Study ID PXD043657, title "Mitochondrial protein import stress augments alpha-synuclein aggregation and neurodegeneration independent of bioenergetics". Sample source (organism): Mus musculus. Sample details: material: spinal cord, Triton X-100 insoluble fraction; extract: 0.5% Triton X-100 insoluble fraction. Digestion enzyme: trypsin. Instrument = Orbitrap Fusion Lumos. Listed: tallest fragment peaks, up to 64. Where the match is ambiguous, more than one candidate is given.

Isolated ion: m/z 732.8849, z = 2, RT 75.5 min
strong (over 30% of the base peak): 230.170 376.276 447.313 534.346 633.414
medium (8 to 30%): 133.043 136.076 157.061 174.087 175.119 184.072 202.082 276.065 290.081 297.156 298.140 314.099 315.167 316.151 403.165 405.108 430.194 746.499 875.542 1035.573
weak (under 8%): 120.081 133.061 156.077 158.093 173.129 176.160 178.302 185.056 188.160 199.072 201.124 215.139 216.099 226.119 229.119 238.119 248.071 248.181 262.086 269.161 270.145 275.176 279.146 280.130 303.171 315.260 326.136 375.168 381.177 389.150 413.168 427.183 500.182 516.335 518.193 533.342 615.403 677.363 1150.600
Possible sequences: {"NSLDC[Carbamidomethyl]EIVSAK[TMT6plex]": 0.99}
PTMs: carbamidomethylation on C5 and a TMT 6/10/11-plex tag on K11
Chemical formula: C58[13C]4H106N15[15N]O22S
Calculated monoisotopic mass: 1463.7493 Da
Precursor mass error: +4.1 ppm
Backbone bonds with an ion: 9 of 10
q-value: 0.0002
Taxon: Mus musculus
Neutral mass: 1463.755 Da
Residues the ladder does not order: N1-S2
Marked peaks: y(3) 534.346 | y(4) 633.414 | tag ion 230.170 | y(1) 376.276 | y(2) 447.313 | y(5) 746.499 | b(2) 202.082 | int(C[Carbamidomethyl]E) 290.081 | a(2) 174.087 | int(DC[Carbamidomethyl]E) 405.108 | b(3)-17 298.140 | b(3) 315.167 | y(7) 1035.573 | int(DC[Carbamidomethyl]) 276.065 | C(cam) immonium 133.043 | b(2)-18 184.072 | b(3)-18 297.156 | int(SLD) 316.151 | int(C[Carbamidomethyl]EI) 403.165 | b(4) 430.194 | y(6) 875.542 | int(LDC[Carbamidomethyl]) 389.150 | int(SL) 201.124 | int(SL-28) 173.129 | int(LDC[Carbamidomethyl]E) 518.193 | y(8) 1150.600 | int(C[Carbamidomethyl]E-28) 262.086 | b(4)-17 413.168 | y(4)-18 615.403 | int(LD) 229.119 | b(2)-17 185.056 | int(DC[Carbamidomethyl]-28) 248.071 | y(3)-18 516.335